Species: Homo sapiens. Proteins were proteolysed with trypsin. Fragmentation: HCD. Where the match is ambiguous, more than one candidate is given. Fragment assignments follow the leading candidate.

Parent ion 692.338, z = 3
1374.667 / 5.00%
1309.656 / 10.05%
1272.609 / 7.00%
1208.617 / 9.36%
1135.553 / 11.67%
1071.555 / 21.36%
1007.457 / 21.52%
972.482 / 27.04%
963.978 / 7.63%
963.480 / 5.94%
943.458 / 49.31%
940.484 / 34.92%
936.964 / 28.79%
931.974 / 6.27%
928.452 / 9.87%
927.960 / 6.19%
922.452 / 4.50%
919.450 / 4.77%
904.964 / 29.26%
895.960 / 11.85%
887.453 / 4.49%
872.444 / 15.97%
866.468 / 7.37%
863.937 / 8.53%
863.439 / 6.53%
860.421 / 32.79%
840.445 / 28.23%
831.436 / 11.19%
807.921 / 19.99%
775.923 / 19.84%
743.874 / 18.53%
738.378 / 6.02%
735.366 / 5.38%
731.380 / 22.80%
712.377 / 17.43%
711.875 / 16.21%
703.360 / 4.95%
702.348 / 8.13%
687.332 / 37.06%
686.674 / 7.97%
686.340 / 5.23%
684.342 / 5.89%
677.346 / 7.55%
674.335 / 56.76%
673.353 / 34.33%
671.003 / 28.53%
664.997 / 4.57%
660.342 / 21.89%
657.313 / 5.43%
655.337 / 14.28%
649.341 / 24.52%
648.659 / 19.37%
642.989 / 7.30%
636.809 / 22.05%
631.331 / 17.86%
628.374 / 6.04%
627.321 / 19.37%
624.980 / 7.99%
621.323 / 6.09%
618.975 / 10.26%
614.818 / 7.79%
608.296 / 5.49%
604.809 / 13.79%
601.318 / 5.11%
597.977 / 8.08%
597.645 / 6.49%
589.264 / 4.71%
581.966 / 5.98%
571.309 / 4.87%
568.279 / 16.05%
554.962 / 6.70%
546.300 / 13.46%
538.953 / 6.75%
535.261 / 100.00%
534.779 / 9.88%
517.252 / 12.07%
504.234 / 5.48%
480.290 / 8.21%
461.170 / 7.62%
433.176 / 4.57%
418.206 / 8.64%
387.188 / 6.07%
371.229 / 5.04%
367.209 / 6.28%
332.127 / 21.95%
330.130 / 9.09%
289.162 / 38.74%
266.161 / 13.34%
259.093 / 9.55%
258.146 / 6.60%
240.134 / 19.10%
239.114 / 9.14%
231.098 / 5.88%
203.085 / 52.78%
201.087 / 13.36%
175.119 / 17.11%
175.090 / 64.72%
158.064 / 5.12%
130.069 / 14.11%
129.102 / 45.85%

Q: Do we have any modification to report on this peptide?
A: Yes, it bears oxidation on M10.

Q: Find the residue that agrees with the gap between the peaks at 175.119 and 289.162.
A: The gap amounts to 114.043; the matching residue is asparagine (N) at residue mass 114.043.

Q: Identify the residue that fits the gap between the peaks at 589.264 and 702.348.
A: Subtraction gives 113.084, which matches the residue mass of leucine or isoleucine (L/I) (113.084).

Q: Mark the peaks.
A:
175.090  a2
203.085  b2
943.458  y8-CH4SO
289.162  y2
687.332  y11²⁺
940.484  y16-CH4SO²⁺
860.421  y7
904.964  y15-CH4SO²⁺
936.964  y15²⁺
671.003  prec-CH4SO³⁺
840.445  y14-CH4SO²⁺
972.482  y16²⁺
731.380  y6
636.809  y10²⁺
332.127  b3
660.342  y5
1007.457  y8
1071.555  y9-CH4SO
807.921  y13²⁺
775.923  y13-CH4SO²⁺
648.659  y16³⁺
240.134  EK-H2O internal
743.874  y12²⁺
712.377  y12-CH4SO²⁺ 13C
175.119  y1
711.875  y12-CH4SO²⁺
568.279  y9²⁺
872.444  y14²⁺
655.337  y11-CH4SO²⁺
604.809  y10-CH4SO²⁺
546.300  y4
201.087  AE internal
266.161  HK internal
1135.553  y9
1309.656  y11-CH4SO
534.779  b9²⁺
928.452  y15-NH3²⁺
259.093  EE internal
1208.617  y10-CH4SO
239.114  TH internal
330.130  AEE internal
418.206  y3
863.937  y14-NH3²⁺
480.290  KLTH internal
702.348  b6
624.980  y15³⁺
686.674  prec-H2O³⁺ 13C
963.978  y16-NH3²⁺
461.170  b4
1272.609  y10
258.146  EK internal
863.439  y14-H2O²⁺
367.209  THK internal
927.960  y15-H2O²⁺
387.188  EEK internal
581.966  y14³⁺
963.480  y16-H2O²⁺
684.342  b6-H2O
231.098  EE-CO internal
608.296  b10²⁺
504.234  y8²⁺
735.366  y12-NH3²⁺
686.340  prec-H2O³⁺
371.229  EKL internal
589.264  b5
433.176  a4
922.452  b8-H2O

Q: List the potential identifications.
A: MAEEKLTHKM[Oxidation]EANKENR (99%)